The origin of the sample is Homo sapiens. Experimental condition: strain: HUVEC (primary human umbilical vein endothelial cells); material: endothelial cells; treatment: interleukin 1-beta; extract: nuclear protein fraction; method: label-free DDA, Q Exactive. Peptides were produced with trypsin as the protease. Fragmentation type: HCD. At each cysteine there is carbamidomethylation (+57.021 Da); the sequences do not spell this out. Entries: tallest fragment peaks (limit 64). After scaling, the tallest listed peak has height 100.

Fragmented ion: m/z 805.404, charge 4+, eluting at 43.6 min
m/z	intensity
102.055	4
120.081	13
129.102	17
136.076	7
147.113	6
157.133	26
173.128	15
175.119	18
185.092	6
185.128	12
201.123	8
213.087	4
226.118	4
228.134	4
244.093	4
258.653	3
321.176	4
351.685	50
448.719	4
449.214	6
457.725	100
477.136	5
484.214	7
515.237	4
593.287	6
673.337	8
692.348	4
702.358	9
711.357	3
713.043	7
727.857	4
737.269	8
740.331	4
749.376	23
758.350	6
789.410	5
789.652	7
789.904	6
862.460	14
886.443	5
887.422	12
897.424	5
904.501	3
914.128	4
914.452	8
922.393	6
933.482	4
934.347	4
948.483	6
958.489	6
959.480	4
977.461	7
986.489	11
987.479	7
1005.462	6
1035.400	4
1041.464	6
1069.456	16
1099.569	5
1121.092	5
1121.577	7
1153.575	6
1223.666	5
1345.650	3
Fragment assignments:
* 102.055 = Imm-E
* 136.076 = Imm-Y
* 157.133 = a2
* 173.128 = LS-CO internal
* 175.119 = y1
* 185.092 = DP-CO internal
* 185.128 = b2
* 201.123 = LS internal
* 213.087 = DP internal
* 228.134 = LN internal
* 244.093 = EN internal
* 258.653 = y4^2+
* 351.685 = y6^2+
* 448.719 = y8-H2O^2+
* 449.214 = y8-NH3^2+
* 457.725 = y8^2+
* 515.237 = y9^2+
* 702.358 = y6
* 713.043 = y19^3+
* 886.443 = y23^3+
* 897.424 = y8-NH3
* 914.452 = y8
* 958.489 = b17-NH3^2+
Peptide call: ALETM(ox)NKYDLSGRPLNIKEDPDGENARR (confidence 90%)
Modifications: oxidation on M5
Chemical formula: C134H220N42O48S
Cleavages seen: 8 of 27
From protein: Myelin expression factor 2 (MYEF2, Q9P2K5)
Protein's organism: Homo sapiens
Measured neutral mass: 3217.587 Da